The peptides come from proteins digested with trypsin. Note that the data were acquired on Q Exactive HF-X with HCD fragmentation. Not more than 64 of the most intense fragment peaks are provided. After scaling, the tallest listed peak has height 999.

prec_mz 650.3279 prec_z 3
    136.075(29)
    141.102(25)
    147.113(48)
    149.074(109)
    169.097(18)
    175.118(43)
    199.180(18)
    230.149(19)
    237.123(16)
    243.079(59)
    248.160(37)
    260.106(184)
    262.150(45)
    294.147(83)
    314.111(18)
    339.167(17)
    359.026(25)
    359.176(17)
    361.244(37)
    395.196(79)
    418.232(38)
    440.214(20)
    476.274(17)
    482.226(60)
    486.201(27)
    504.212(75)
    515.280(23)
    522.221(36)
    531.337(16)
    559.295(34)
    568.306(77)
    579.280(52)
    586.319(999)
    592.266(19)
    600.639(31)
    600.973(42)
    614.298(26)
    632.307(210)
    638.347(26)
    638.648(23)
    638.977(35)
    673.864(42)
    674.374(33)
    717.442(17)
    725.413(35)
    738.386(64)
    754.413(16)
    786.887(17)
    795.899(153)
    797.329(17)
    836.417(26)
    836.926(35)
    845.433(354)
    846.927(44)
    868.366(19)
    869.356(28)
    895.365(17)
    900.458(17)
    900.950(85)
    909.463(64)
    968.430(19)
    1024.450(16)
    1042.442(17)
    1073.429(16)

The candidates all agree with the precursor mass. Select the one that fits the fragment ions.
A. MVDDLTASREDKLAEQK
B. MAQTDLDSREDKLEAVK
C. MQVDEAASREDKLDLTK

C
Matched b and y ions by option: 2 for A, 2 for B and 13 for C.

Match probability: 99%
Peak labels: {"147.113": "y1", "230.149": "y2-H2O", "243.079": "b2-NH3", "248.160": "y2", "260.106": "b2", "359.176": "b3", "361.244": "y3", "476.274": "y4", "638.347": "y11++", "673.864": "y12++", "717.442": "y6", "738.386": "y13++", "786.887": "y14-H2O++", "795.899": "y14++", "836.926": "y15-NH3++", "845.433": "y15++", "900.458": "y16-H2O++", "900.950": "y16-NH3++", "909.463": "y16++"}